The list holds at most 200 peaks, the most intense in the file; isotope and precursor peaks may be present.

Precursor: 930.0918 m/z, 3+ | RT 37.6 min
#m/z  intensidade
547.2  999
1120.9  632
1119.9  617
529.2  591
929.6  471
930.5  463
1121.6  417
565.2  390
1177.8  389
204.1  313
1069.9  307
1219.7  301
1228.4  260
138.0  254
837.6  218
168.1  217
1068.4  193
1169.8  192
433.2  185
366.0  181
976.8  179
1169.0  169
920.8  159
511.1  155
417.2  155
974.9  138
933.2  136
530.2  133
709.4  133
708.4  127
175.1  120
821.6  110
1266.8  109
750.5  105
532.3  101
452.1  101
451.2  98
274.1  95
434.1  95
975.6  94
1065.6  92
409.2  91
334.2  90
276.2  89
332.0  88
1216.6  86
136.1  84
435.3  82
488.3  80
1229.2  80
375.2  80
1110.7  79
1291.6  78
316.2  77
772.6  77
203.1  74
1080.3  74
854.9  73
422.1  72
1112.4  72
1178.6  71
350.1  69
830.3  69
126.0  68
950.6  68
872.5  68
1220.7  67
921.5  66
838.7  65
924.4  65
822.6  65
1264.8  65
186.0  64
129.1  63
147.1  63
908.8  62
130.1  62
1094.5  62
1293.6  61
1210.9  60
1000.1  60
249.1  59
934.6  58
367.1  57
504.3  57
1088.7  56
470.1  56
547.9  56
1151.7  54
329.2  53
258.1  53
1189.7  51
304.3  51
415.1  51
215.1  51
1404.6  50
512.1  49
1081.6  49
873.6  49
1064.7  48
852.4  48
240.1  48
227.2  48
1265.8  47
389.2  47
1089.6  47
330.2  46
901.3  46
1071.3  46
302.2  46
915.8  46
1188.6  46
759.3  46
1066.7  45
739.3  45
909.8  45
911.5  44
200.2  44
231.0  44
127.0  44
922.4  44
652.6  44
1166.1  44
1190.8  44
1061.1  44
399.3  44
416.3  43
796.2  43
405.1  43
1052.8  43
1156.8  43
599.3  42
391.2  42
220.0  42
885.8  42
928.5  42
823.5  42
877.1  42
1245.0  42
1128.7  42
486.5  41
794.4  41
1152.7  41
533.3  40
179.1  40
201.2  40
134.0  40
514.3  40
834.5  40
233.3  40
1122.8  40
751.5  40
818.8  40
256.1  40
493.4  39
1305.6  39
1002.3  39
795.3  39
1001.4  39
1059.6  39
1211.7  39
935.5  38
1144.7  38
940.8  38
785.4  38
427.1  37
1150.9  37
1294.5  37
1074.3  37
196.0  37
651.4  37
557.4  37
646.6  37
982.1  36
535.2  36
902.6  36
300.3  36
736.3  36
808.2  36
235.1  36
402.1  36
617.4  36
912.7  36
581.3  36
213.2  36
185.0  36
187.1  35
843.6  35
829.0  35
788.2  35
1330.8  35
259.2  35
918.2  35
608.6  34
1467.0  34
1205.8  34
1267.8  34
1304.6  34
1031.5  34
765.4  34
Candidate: DSMTLCWSRPETDGGSDISGYIIER, probability 0.99
Mods: none | Explained intensity: 14% | Protein: Titin (Ttn, A2ASS6) | Protein's organism: Mus musculus | Neutral mass: 2787.254 Da
Identified fragments: imm. Y 136.1, y1 or a2 175.1, y2 304.3, b3 334.2, y3 or b4-H2O 417.2, b6 651.4, y6 750.5, y6 13C 751.5, y7 or b7 837.6, y17(2+) 933.2, y8 950.6, y18(2+) or b18(2+) 976.8, y9 1065.6, y9 13C 1066.7, y19(2+) 1069.9, y21(2+) or b10 1177.8, y22(2+) 1228.4, y12 1266.8, y12 13C 1267.8

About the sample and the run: Source organism: Mus musculus. Conditions of this sample: strain: C57BL/6J; material: sciatic nerve myelin fraction (pooled nerves); extract: myelin isolated by sucrose gradient ultracentrifugation. Proteins were cut into peptides with trypsin. Instrument: Orbitrap Fusion Lumos; fragmentation: HCD. MS2 resolution: low (0.5 m/z tolerance).